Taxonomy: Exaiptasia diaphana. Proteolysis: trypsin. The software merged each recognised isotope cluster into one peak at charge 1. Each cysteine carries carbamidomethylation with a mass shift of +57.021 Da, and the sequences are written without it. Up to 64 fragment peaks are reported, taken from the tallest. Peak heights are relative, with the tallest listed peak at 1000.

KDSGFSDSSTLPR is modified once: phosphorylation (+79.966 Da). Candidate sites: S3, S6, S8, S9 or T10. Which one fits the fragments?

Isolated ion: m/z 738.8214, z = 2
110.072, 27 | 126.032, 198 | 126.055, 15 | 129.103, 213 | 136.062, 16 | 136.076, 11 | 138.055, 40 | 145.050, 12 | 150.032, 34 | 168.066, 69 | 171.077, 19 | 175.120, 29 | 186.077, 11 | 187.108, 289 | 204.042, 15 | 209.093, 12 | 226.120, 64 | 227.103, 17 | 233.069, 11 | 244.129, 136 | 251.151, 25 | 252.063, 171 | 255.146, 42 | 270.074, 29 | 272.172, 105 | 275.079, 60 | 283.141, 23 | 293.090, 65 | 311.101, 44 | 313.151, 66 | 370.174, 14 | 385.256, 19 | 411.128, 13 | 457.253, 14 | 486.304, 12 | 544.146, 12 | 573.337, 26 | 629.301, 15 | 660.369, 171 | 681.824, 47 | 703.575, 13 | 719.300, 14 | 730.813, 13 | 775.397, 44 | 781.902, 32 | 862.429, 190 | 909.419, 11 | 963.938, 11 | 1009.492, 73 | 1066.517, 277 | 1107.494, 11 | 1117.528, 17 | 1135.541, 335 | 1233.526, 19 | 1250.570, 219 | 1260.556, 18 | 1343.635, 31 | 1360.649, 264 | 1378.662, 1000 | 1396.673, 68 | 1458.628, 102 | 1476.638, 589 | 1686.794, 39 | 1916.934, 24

The modified residue is S3: KDS[Phospho]GFSDSSTLPR. Fits S3, not S6: y(8)+ at 862.429, y(9)+ at 1009.492 and y(10)+ at 1066.517. Looking at y(6)+ at 660.369, y(8)+ at 862.429 and y(10)+ at 1066.517, the match is with S3, not with S8. Placement on S3 fits y(6)+ at 660.369, y(8)+ at 862.429 and y(10)+ at 1066.517; placement on S9 does not.

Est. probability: 99%
Interpreted peaks: 175.120 is y(1)+, 272.172 is y(2)+, 385.256 is y(3)+, 486.304 is y(4)+, 573.337 is y(5)+, 660.369 is y(6)+, 775.397 is y(7)+, 862.429 is y(8)+, 1009.492 is y(9)+, 1066.517 is y(10)+, 1233.526 is y(11)+, 244.129 is b(2)+, 411.128 is b(3)+, 255.146 is y(2)-NH3+, 1135.541 is y(11)-H3PO4+, 1250.570 is y(12)-H3PO4+, 226.120 is b(2)-H2O+, 227.103 is b(2)-NH3+, 313.151 is b(3)-H3PO4+, 370.174 is b(4)-H3PO4+, 719.300 is b(7)-H3PO4+, 1107.494 is b(11)-H3PO4+, 1476.638 is precursor+